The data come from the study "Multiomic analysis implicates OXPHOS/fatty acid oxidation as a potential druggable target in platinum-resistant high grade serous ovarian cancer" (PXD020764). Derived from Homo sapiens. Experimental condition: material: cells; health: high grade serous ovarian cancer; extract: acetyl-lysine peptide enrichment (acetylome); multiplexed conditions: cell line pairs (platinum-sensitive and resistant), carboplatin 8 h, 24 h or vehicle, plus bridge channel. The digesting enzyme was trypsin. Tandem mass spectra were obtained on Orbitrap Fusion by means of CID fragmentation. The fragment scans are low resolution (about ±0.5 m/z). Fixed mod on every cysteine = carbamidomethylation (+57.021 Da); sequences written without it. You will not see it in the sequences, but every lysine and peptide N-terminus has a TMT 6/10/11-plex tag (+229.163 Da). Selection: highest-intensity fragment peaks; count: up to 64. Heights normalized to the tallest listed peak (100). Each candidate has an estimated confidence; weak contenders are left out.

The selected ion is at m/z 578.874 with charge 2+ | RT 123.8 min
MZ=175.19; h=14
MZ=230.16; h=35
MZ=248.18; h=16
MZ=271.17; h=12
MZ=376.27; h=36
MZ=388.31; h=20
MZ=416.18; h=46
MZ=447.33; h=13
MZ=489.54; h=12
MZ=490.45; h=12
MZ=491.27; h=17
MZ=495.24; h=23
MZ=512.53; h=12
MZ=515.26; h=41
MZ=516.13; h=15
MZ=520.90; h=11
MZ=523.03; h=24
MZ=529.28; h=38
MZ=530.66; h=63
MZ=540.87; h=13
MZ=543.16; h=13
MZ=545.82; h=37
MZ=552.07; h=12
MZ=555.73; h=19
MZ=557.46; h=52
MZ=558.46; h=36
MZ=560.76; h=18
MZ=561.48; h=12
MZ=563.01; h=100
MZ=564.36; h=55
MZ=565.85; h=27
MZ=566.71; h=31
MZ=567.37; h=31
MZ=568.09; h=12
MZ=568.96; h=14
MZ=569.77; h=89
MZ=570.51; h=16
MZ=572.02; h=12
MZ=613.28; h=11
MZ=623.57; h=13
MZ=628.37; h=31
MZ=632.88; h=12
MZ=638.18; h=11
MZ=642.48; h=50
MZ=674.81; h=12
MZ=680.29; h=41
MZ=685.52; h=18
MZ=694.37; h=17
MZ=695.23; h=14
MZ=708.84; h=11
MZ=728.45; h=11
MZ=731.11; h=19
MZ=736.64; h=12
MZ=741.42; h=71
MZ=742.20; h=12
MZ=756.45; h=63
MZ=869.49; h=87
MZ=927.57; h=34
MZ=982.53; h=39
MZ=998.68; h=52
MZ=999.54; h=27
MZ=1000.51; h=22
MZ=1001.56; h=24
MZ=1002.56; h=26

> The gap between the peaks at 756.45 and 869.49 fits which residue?
A difference of 113.04 is observed; it matches leucine or isoleucine (L/I), residue mass 113.08.

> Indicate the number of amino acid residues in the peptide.
Residues: 8.

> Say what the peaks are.
y1 = 175.19 | y2-17 = 271.17 | b1 = 416.18 | b2 = 515.26 | b2+i = 516.13 | y5 = 529.28 | precursor-18^2 = 569.77 | b3 = 628.37 | y6 = 642.48 | b4 = 685.52 | a5 = 728.45 | y7 = 741.42 | b5 = 756.45 | b6 = 869.49 | b7 = 982.53

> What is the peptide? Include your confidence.
WVLGALLR (0.99)

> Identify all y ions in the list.
y1, y5, y6 and y7.

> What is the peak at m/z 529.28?
The peak at m/z 529.28 belongs to y5, i.e. the last 5 residues (GALLR), charge 1+.

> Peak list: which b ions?
b1, b2, b3, b4, b5, b6 and b7.

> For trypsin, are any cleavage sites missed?
No missed sites.